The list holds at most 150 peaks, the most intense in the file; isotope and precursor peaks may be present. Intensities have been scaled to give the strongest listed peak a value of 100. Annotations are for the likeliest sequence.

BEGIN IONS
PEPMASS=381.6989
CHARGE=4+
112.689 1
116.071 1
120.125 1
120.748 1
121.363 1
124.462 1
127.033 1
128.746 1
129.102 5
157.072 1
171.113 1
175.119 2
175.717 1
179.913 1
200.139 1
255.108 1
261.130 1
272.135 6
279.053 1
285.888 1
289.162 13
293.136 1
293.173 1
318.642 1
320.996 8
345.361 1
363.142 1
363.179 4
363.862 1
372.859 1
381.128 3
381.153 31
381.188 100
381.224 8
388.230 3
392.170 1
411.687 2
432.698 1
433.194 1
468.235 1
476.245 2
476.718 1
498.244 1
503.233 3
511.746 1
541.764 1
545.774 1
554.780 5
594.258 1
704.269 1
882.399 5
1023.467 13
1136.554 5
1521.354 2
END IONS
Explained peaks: 1023.467 -> b9, 289.162 -> y2, 272.135 -> y2-NH3, 882.399 -> y7, 1136.554 -> b10, 388.230 -> y3, 503.233 -> b9-H2O²⁺, 175.119 -> y1, 433.194 -> y7-NH3²⁺, 392.170 -> y6²⁺, 200.139 -> b2, 432.698 -> y7-H2O²⁺, 498.244 -> y8²⁺, 541.764 -> y9²⁺
Best candidate: AKLESLVEDLVNR plus a calcium ion in place of two protons (+37.947 Da), site not determined
Confidence: 90%
Precursor neutral mass: 1522.766 Da

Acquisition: Digest: trypsin. MS used: Orbitrap Fusion Lumos. Fragments with a clear isotope pattern were recalculated as singly charged ions.